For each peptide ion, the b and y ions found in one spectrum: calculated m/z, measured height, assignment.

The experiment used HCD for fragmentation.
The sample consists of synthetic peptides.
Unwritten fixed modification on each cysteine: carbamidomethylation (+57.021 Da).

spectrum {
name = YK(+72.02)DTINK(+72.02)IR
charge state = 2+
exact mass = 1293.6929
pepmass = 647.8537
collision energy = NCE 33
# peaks
(175.119; 3120) (y1)
(288.203; 582) (y2)
(364.187; 1595) (b2)
(479.214; 698) (b3)
(488.319; 343) (y3)
(602.362; 1997) (y4)
(715.446; 1339) (y5)
(807.388; 252) (b6)
(816.494; 2974) (y6)
(931.521; 10000) (y7)
(1131.637; 1055) (y8)
}

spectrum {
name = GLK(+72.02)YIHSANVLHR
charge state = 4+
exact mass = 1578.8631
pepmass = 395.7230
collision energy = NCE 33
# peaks
(156.593; 797) (y2^2)
(171.113; 1423) (b2)
(175.119; 10000) (y1)
(213.135; 845) (y3^2)
(312.178; 8677) (y2)
(355.209; 187) (y6^2)
(371.229; 1909) (b3)
(398.725; 354) (y7^2)
(425.262; 8442) (y3)
(467.254; 3171) (y8^2)
(524.330; 2644) (y4)
(578.311; 567) (b10^2)
(605.328; 340) (y10^2)
(638.373; 2881) (y5)
(709.410; 2278) (y6)
(796.442; 5732) (y7)
(933.501; 1147) (y8)
(942.504; 299) (b8)
(1056.547; 335) (b9)
}

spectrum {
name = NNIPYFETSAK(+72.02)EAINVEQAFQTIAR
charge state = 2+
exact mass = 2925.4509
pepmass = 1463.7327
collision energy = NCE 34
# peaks
(175.119; 3604) (y1)
(229.093; 10000) (b2)
(246.156; 2358) (y2)
(342.177; 3816) (b3)
(359.240; 1559) (y3)
(735.415; 2075) (y6)
(806.452; 2460) (y7)
(934.510; 2520) (y8)
(1063.553; 5425) (y9)
(1162.621; 1586) (y10)
(1276.664; 7280) (y11)
(1389.749; 4258) (y12)
(1460.786; 4575) (y13)
(1589.828; 4214) (y14)
}

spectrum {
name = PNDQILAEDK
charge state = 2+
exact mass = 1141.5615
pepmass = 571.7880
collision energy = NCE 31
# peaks
(147.113; 7085) (y1)
(212.103; 8350) (b2)
(262.140; 9360) (y2)
(288.155; 249) (y5^2)
(327.130; 7256) (b3)
(391.182; 4136) (y3)
(455.188; 4517) (b4)
(462.219; 8276) (y4)
(466.240; 49) (y8^2)
(523.262; 1245) (y9^2)
(568.273; 4241) (b5)
(575.304; 7827) (y5)
(681.357; 1519) (b6)
(688.388; 4709) (y6)
(752.394; 1029) (b7)
(816.446; 2434) (y7)
(881.436; 290) (b8)
(931.473; 7798) (y8)
(996.463; 710) (b9)
(1045.516; 10000) (y9)
}

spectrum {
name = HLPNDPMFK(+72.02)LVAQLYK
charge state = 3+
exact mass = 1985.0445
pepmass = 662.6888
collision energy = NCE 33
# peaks
(147.113; 2285) (y1)
(231.627; 66) (b4^2)
(251.150; 5420) (b2)
(289.140; 417) (b5^2)
(310.176; 3948) (y2)
(337.666; 2030) (b6^2)
(361.216; 74) (y6^2)
(423.260; 2495) (y3)
(462.246; 981) (b4)
(476.721; 126) (b8^2)
(517.816; 375) (y8^2)
(551.319; 1943) (y4)
(576.779; 1578) (b9^2)
(577.273; 10000) (b5)
(591.350; 380) (y9^2)
(622.356; 6675) (y5)
(633.321; 868) (b10^2)
(674.326; 1901) (b6)
(682.855; 245) (b11^2)
(705.397; 229) (y11^2)
(721.424; 7910) (y6)
(805.366; 5156) (b7)
(834.508; 9146) (y7)
(952.435; 4070) (b8)
(1034.625; 3770) (y8)
(1152.551; 3005) (b9)
(1181.693; 2720) (y9)
(1265.635; 1188) (b10)
(1312.733; 228) (y10)
(1364.703; 168) (b11)
(1409.786; 136) (y11)
(1435.740; 115) (b12)
(1563.799; 105) (b13)
}

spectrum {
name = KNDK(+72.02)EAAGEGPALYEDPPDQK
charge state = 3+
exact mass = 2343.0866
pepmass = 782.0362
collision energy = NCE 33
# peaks
(147.113; 330) (y1)
(243.145; 90) (b2)
(244.129; 77) (y4^2)
(275.171; 606) (y2)
(358.172; 108) (b3)
(390.198; 191) (y3)
(443.717; 164) (b8^2)
(487.251; 701) (y4)
(536.749; 302) (b10^2)
(558.288; 139) (b4)
(584.304; 10000) (y5)
(620.794; 132) (b12^2)
(636.809; 92) (y11^2)
(687.331; 326) (b5)
(699.331; 337) (y6)
(758.352; 556) (y14^2)
(758.368; 556) (b6)
(828.373; 598) (y7)
(829.389; 876) (y16^2)
(829.405; 876) (b7)
(886.427; 414) (b8)
(991.437; 1699) (y8)
(1015.469; 816) (b9)
(1072.491; 1836) (b10)
(1104.521; 547) (y9)
(1175.558; 145) (y10)
(1240.580; 897) (b12)
(1272.611; 157) (y11)
(1329.632; 75) (y12)
(1353.664; 233) (b13)
}

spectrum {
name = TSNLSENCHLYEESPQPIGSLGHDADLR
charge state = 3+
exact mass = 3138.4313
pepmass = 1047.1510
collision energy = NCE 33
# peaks
(175.119; 2734) (y1)
(288.203; 8906) (y2)
(303.130; 1378) (b3)
(416.214; 938) (b4)
(474.267; 1268) (y4)
(520.760; 1730) (y10^2)
(589.294; 1125) (y5)
(625.828; 4783) (y12^2)
(783.374; 3452) (y7)
(832.846; 863) (b14^2)
(896.458; 1354) (y8)
(983.490; 1638) (y9)
(1040.512; 6099) (y10)
(1153.596; 1537) (y11)
(1156.505; 1357) (b10)
(1250.649; 10000) (y12)
(1319.568; 1240) (b11)
(1475.760; 876) (y14)
(1562.792; 1112) (y15)
(1664.686; 1227) (b14)
}

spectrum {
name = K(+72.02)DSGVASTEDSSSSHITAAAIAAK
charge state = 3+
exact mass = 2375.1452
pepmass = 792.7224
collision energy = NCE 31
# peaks
(147.113; 2272) (y1)
(202.095; 99) (b3^2)
(218.150; 2423) (y2)
(289.187; 4841) (y3)
(316.150; 10000) (b2)
(402.271; 1515) (y4)
(403.182; 3716) (b3)
(460.204; 1398) (b4)
(473.308; 1014) (y5)
(474.219; 101) (b9^2)
(483.790; 197) (y10^2)
(544.345; 487) (y6)
(559.272; 1372) (b5)
(615.382; 918) (y7)
(630.309; 593) (b6)
(657.854; 1089) (y14^2)
(715.368; 468) (y15^2)
(716.430; 2822) (y8)
(779.889; 1569) (y16^2)
(829.514; 2311) (y9)
(830.413; 2120) (y17^2)
(830.868; 130) (b16^2)
(873.929; 5103) (y18^2)
(881.392; 344) (b17^2)
(909.447; 7876) (y19^2)
(952.429; 508) (b19^2)
(958.982; 1046) (y20^2)
(966.573; 837) (y10)
(987.492; 1571) (y21^2)
(1031.008; 1495) (y22^2)
(1053.605; 715) (y11)
(1062.459; 206) (b10)
(1088.522; 263) (y23^2)
(1140.637; 482) (y12)
(1227.669; 436) (y13)
(1314.701; 542) (y14)
(1429.728; 674) (y15)
(1558.771; 290) (y16)
(1659.818; 151) (y17)
(1660.730; 78) (b16)
(1746.850; 549) (y18)
(1817.888; 142) (y19)
}